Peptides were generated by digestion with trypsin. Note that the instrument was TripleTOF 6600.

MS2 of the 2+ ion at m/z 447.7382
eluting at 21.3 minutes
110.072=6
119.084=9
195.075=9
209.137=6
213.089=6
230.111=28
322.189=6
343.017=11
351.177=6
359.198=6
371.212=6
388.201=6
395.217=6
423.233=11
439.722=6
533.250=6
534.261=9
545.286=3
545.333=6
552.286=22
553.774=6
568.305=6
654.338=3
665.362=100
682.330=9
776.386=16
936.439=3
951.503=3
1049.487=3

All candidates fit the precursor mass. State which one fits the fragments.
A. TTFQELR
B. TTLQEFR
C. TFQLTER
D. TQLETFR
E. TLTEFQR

TQLETFR, labeled D.

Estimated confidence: very strong, 99%
Fragment assignments: y2 (322.189) | y3 (423.233) | y4 (552.286) | y5 (665.362) | b2 (230.111) | y4-H2O (534.261) | y6-NH3 (776.386) | y6-H2O++ (388.201) | b2-NH3 (213.089)